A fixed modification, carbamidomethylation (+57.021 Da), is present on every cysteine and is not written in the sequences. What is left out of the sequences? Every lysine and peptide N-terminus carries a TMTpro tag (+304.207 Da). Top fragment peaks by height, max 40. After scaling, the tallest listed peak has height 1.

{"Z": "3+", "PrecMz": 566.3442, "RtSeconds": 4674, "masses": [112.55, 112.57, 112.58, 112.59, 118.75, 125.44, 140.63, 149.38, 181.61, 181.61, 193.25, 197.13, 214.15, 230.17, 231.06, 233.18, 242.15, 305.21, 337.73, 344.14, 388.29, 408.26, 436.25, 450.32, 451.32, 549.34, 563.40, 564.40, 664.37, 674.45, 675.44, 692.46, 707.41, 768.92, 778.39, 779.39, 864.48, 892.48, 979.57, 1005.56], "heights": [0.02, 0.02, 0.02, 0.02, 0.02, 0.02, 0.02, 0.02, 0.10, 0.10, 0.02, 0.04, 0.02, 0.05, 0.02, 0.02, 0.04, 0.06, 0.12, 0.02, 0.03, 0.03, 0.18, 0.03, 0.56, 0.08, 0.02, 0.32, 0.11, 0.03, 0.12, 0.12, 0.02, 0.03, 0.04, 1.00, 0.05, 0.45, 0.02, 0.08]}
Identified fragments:
451.32 y1
564.40 y2
692.46 y3
436.25 b1
549.34 b2
664.37 b3
779.39 b4
892.48 b5
1005.56 b6
674.45 y3-H2O
675.44 y3-NH3
408.26 a1
864.48 a5
214.15 internal LQ-CO
231.06 internal DD
242.15 internal LQ
344.14 internal LDD
305.21 whole tag
Peptide matches: {"MLDDLLQLK": 0.99}
PTMs: only the fixed ones
Formula: C64[13C]14H135N13[15N]4O21S
Precursor error: +1.0 ppm
Intensity explained: 81%
Neutral mass: 1696.011 Da
Termini: one end was not made by the enzyme
Residues the ladder does not order: none

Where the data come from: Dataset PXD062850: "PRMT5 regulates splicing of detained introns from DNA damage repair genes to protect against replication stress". Sample organism: Homo sapiens. The study asks why Merkel cell carcinoma cells are sensitive to PRMT5 inhibition. Cells were treated with a PRMT5 inhibitor for 4, 8 or 12 days and profiled by multiplexed TMT proteomics, alongside CRISPR screening and transcriptome analysis of detained intron splicing. The sample: material: Merkel cell carcinoma cells. The digest was prepared with trypsin. Fragmentation: HCD; instrument: Orbitrap Eclipse.